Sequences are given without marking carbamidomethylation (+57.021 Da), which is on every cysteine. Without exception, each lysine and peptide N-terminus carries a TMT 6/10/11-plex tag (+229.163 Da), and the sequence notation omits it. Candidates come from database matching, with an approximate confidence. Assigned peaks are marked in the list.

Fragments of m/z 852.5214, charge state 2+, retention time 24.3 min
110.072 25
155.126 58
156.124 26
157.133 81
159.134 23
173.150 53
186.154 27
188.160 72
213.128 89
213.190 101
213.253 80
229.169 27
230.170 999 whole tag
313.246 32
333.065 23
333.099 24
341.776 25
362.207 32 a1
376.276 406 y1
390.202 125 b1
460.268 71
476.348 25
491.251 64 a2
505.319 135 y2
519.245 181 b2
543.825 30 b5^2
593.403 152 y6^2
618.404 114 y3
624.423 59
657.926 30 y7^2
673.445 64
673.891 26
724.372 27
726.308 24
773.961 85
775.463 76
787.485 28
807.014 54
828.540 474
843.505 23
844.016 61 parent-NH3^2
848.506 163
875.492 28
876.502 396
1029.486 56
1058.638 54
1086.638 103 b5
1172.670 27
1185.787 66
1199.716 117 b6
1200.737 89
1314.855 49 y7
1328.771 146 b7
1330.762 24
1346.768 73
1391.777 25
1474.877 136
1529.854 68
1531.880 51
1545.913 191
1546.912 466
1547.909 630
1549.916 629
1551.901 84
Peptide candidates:
#1 CELPKLEK (prob. 95%)
Chemical formula: C68[13C]12H137N14[15N]3O20S
Error: +1.3 ppm
Precursor neutral mass: 1703.028 Da

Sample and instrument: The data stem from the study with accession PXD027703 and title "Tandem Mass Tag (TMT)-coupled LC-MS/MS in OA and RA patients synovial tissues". Organism(s): Homo sapiens. Experimental condition: run type: fraction series; material: synovial tissue; mixed groups: rheumatoid arthritis pools and osteoarthritis pools; extract: high pH reversed-phase peptide fraction. Digestion: trypsin. Spectra were recorded on Q Exactive using HCD fragmentation.